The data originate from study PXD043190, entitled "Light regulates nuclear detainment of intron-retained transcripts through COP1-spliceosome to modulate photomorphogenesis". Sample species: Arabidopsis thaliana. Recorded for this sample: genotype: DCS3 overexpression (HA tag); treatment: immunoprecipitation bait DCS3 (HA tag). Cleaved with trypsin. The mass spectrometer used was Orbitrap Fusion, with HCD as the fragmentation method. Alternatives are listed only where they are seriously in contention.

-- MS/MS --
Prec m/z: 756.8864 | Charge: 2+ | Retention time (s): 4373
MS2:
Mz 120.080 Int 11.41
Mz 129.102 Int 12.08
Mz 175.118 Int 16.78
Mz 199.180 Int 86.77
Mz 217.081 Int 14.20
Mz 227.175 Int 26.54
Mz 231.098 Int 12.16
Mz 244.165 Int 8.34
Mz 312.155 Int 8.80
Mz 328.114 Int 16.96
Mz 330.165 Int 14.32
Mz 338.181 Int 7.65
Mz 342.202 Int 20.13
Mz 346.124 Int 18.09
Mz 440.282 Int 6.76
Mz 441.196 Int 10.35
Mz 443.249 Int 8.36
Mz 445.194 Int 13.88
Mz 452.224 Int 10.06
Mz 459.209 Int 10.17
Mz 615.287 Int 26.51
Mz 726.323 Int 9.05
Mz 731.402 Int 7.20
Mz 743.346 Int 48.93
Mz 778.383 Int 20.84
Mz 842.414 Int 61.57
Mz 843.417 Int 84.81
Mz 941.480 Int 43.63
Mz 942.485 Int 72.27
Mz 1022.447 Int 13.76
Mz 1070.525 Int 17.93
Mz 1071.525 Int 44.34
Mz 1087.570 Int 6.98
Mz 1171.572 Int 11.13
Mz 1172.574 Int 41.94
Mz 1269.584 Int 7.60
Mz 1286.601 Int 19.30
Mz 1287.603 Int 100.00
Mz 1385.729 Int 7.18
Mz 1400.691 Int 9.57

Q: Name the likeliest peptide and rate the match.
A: LLDTEVVQYNYR
ID confidence: confident

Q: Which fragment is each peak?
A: 175.118: y1; 199.180: a2; 217.081: int(DT); 227.175: b2; 231.098: int(TE); 312.155: int(LDT-18); 328.114: int(DTE-18); 330.165: int(LDT); 338.181: y2; 342.202: b3; 346.124: int(DTE); 443.249: b4; 445.194: int(DTEV); 452.224: y3; 459.209: int(LDTE); 615.287: y4; 726.323: y5-17; 743.346: y5; 842.414: y6; 941.480: y7; 1070.525: y8; 1171.572: y9; 1286.601: y10

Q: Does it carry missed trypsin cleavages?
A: Zero.